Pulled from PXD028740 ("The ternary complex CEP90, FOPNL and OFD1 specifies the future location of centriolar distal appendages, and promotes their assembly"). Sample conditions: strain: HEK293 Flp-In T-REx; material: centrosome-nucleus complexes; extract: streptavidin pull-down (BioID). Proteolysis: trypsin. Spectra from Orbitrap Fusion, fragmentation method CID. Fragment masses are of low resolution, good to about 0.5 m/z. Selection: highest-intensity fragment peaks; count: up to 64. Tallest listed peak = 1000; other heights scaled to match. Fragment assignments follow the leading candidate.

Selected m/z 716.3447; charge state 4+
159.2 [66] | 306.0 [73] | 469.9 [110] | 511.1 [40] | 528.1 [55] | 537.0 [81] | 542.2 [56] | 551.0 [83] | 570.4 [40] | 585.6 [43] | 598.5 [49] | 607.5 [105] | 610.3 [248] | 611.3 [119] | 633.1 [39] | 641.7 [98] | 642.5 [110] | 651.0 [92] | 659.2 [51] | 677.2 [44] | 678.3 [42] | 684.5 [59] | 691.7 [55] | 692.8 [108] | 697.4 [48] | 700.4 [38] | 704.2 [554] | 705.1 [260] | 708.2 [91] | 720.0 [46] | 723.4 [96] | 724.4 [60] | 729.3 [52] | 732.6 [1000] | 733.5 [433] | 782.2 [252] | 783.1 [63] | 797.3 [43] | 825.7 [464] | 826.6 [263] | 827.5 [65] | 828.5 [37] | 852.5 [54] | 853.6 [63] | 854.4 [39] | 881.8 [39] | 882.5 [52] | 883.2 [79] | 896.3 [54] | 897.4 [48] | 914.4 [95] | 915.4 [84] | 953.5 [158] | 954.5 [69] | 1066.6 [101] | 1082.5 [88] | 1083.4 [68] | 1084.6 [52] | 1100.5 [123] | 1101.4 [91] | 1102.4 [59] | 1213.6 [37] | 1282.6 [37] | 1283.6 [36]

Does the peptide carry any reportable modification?
Negative.

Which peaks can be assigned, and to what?
610.3: y6+
723.4: y7+
852.5: y8+
953.5: y9+
1066.6: y10+
704.2: y14++
469.9: y14+++
732.6: y15++
782.2: y16++
825.7: y17++
914.4: b8+
1100.5: b9+
1213.6: b10+
607.5: b10++
651.0: b11++
700.4: b12++
896.3: b8-H2O+
1082.5: b9-H2O+
1282.6: b11-H2O+
720.0: b13-H2O++
551.0: b9++ or y17+++
159.2: immonium W
611.3: y6+ M+1
954.5: y9+ M+1
1101.4: b9+ M+1

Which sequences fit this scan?
SESHQEESWLSVGPGGEITELPASAHK
ID confidence: 99%
Also possible: nothing close

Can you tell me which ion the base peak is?
Assignment for m/z 732.6: y15++, i.e. the last 15 residues (GPGGEITELPASAHK), charge 2+.

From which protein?
Transcription termination factor 1 (TTF1, Q15361), residues 190 to 216.

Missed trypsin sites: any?
It has none.